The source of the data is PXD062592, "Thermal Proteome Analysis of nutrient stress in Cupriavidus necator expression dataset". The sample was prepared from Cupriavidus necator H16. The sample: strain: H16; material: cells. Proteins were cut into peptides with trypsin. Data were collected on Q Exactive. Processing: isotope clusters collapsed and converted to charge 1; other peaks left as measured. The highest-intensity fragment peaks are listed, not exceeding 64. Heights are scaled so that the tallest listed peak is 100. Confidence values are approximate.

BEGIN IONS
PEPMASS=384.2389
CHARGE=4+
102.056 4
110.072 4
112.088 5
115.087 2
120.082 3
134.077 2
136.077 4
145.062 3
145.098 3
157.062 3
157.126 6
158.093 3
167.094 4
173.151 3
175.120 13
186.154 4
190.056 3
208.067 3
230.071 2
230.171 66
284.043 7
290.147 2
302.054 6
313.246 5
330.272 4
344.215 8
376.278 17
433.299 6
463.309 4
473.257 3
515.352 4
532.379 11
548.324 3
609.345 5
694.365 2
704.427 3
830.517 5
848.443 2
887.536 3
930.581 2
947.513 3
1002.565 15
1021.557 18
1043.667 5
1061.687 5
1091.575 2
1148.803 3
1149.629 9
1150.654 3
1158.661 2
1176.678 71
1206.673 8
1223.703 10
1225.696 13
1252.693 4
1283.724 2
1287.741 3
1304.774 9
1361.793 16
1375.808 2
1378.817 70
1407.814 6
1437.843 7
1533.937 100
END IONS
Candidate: (+229.16)-NEK(+229.16)GDRK(+229.16)
Confidence in the match: 90%
PTMs: a TMT 6/10/11-plex tag on the N-terminus, a TMT 6/10/11-plex tag on K3 and a TMT 6/10/11-plex tag on K7; Molecular formula: C57[13C]12H119N16[15N]3O19; Matched intensity: 40%; Protein match: Chaperone protein DnaK (dnaK, Q0K757); Residues: 184-190; Neutral mass: 1532.926 Da; Residues whose order the peaks leave open: none
Labelled peaks: 376.278 [y1] | 532.379 [y2] | 704.427 [y4] | 1061.687 [y5] | 344.215 [b1] | 473.257 [b2] | 830.517 [b3] | 887.536 [b4] | 1002.565 [b5] | 1158.661 [b6] | 515.352 [y2-NH3] | 1043.667 [y5-H2O] | 1533.937 [precursor] | 102.056 [E immonium] | 112.088 [R-NH3 immonium] | 230.171 [cleaved tag]